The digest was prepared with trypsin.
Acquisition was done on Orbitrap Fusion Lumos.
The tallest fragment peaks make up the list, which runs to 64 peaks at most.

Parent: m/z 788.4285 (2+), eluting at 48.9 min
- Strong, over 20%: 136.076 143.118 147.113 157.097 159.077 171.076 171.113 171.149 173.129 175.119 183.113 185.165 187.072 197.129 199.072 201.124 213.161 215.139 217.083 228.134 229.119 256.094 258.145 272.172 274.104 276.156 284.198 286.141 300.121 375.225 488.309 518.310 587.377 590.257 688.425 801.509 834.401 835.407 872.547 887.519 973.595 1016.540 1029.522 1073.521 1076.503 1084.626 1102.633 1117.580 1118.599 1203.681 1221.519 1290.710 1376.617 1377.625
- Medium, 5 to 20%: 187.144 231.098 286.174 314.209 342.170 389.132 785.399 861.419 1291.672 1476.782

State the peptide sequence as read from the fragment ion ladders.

The precursor at m/z 788.4285 with charge 2+ has a neutral mass of 1574.842 Da.

y series from the C-terminal end, starting value H2O + H+ (19.018):
y1 147.113: +128.095 = K
y2 276.156: +129.043 = E
y3 375.225: +99.069 = V
y4 488.309: +113.084 = L/I
y5 587.377: +99.068 = V
y6 688.425: +101.048 = T
y7 801.509: +113.084 = L/I
y8 872.547: +71.038 = A
y9 973.595: +101.048 = T
y10 1102.633: +129.038 = E
y11 1203.681: +101.048 = T
y12 1290.710: +87.029 = S
y ion 1476.782: +186.072 = possibly W, or A + D, or E + G (order not shown)
How far from the last y ion to MH+? 99.07 = V

b ladder, read from the N-terminal end, beginning with a proton (1.007):
b ion 157.097: +156.090 = possibly R, or G + V (order not shown)
b ion 286.141: +129.044 = E

Joining the ladders at b 157.097 and y 1476.782: 57.02 = G

The assignment is VGESTETALTVLVEK, and calculation gives its mass as 1574.840 Da. The ladders do not distinguish L from I.

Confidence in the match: near certain
Peaks accounted for: y_1 +K at 147.11 | y_2 +E at 276.16 | y_3 +V at 375.23 | y_4 +L at 488.31 | y_5 +V at 587.38 | y_6 +T at 688.43 | y_7 +L at 801.51 | y_8 +A at 872.55 | y_9 +T at 973.60 | y_10 +E at 1102.63 | y_11 +T at 1203.68 | y_12 +S at 1290.71 | y_14 +GE at 1476.78 | b_2 +VG at 157.10 | b_3 +E at 286.14 | y_10-18 at 1084.63 | a_3 at 258.15 | internal-GES-18 at 256.09 | internal-GES at 274.10 | internal-TAL at 286.17 | internal-LTV at 314.21